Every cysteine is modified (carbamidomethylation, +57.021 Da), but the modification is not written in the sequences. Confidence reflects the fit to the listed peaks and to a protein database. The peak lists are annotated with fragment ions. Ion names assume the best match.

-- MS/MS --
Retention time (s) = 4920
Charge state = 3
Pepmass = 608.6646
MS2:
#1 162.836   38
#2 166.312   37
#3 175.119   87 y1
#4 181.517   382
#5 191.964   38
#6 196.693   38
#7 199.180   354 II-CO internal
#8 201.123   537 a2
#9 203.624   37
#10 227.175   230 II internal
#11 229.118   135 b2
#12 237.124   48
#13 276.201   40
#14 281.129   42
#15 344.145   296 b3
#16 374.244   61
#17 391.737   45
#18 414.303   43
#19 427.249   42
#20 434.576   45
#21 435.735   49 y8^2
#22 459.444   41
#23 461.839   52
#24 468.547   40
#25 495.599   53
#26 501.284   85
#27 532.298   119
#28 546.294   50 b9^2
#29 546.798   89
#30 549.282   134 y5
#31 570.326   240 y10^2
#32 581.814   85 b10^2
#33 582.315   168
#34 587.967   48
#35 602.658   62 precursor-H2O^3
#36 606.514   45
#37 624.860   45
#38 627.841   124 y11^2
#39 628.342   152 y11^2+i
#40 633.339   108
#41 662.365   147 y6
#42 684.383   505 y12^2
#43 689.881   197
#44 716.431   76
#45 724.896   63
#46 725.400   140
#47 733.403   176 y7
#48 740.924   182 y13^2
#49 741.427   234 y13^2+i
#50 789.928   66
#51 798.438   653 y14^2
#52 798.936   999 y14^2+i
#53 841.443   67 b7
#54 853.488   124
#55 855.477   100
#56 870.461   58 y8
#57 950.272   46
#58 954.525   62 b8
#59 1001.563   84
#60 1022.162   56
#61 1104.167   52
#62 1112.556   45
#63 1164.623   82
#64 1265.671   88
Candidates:
#1 DLDIIDRIHAIMTAAR [0.99]
PTMs: none; Error: -0.2 ppm; Bonds covered: 11 of 15; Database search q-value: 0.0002; Protein's organism: Chlamydomonas reinhardtii

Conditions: Taxon: Chlamydomonas reinhardtii. Sample conditions: strain: CC-4422 (dhc1b-3, mt+); genotype: dhc1b-3 temperature-sensitive dynein-2 heavy chain mutant; material: cilia; treatment: 34 °C for 10 hours, in situ DSSO cross-linking; medium: Tris-acetate-phosphate (TAP); extract: DSSO cross-linked peptides, size exclusion chromatography fraction; fraction: SEC C4. Proteolytic enzyme: trypsin. Recorded on Orbitrap Eclipse.